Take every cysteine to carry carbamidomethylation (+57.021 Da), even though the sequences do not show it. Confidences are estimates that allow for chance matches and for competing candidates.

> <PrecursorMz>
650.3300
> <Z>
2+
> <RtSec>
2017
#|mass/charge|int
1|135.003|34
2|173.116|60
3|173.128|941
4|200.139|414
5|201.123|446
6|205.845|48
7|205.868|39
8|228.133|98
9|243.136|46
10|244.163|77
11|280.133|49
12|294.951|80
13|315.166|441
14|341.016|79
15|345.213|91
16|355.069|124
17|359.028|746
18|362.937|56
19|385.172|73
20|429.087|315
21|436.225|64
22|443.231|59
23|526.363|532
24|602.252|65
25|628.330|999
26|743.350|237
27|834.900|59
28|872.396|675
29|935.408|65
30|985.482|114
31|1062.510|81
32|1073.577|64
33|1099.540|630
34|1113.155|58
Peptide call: TVNIEDPGETPK
Match probability: 90%
Modified residues: none | Elemental formula: C55H90N14O22 | Theoretical neutral mass: 1298.6354 Da | Matched intensity: 66% | Backbone bonds with an ion: 7 of 11
Fragment annotation: 173.128: a2+, 200.139: NI-CO internal, 201.123: b2+, 228.133: NI internal, 243.136: IE internal, 244.163: y2+, 315.166: b3+, 345.213: y3+, 385.172: PGET internal, 628.330: y6+, 743.350: y7+, 872.396: y8+, 985.482: y9+, 1099.540: y10+

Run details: The material is from Homo sapiens. Frag. method: HCD.